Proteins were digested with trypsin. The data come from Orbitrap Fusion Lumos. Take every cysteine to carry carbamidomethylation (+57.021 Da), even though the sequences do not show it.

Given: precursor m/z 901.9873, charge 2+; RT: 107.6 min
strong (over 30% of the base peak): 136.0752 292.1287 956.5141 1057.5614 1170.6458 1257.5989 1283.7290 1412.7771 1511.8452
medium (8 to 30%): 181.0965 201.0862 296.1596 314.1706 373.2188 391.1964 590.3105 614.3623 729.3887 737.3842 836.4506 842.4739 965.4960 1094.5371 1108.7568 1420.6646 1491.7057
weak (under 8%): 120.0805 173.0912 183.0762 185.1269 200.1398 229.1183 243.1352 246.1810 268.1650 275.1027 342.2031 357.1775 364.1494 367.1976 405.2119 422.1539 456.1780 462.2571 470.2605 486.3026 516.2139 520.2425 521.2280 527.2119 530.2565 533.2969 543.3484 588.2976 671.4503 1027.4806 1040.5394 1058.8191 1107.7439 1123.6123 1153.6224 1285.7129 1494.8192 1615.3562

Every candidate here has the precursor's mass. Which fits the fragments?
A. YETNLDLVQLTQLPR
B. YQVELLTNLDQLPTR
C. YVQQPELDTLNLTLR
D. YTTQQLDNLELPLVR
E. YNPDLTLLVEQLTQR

Option B: YQVELLTNLDQLPTR. Matching b and y ions: 1 for A, 14 for B, 2 for C, 0 for D and 0 for E.

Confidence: firm
Peak assignments: 136.0752 imm(Y), 229.1183 internal VE, 243.1352 internal EL, 275.1027 b2-NH3, 292.1287 b2, 342.2031 internal VEL, 357.1775 internal QVE, 373.2188 y3, 391.1964 b3, 470.2605 internal QVEL, 486.3026 y4, 520.2425 b4, 614.3623 y5, 729.3887 y6, 842.4739 y7, 956.5141 y8, 1040.5394 y9-NH3, 1057.5614 y9, 1153.6224 y10-NH3, 1170.6458 y10, 1283.7290 y11, 1412.7771 y12, 1494.8192 y13-NH3, 1511.8452 y13
Probably mixed in: EALAYYEEVFGATDVK (2+, m/z 902.94): 201.0862 b2, 246.1810 y2, 314.1706 b3, 462.2571 y4, 590.3105 y6, 737.3842 y7, 836.4506 y8, 965.4960 y9, 1094.5371 y10, 1257.5989 y11, 1420.6646 y12, 1491.7057 y13